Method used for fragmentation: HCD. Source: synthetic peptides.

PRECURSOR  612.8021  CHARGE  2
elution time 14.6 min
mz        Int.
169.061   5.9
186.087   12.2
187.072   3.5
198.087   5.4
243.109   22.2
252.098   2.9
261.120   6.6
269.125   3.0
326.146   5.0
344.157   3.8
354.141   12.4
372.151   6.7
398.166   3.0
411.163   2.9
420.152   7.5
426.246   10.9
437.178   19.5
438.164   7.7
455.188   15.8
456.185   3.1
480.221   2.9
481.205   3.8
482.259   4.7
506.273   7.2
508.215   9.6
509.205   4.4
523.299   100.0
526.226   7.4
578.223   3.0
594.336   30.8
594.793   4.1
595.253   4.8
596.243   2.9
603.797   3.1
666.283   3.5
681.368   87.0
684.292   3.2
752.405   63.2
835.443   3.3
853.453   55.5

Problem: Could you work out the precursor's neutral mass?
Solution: 1223.590 Da, where the mass equals 2 times (m/z − 1.00728).

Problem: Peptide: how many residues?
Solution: 13 residues long.

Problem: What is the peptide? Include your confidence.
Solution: EGGQTASAPPGPR
Match confidence: 0.99

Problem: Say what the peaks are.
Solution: 169.061 -> b_2-H2O, 186.087 -> int. GQ, 187.072 -> b_2, 243.109 -> int. GGQ, 344.157 -> a_4, 354.141 -> b_4-H2O, 372.151 -> b_4, 426.246 -> y_4, 455.188 -> b_5-H2O, 482.259 -> y_10-H2O^2, 506.273 -> y_5-NH3, 523.299 -> y_5, 526.226 -> b_6-H2O, 594.336 -> y_6, 603.797 -> p-H2O^2, 681.368 -> y_7, 684.292 -> b_8-H2O, 752.405 -> y_8, 835.443 -> y_9-H2O, 853.453 -> y_9

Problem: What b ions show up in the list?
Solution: b2 and b4.

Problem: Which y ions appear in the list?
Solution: y4, y5, y6, y7, y8 and y9.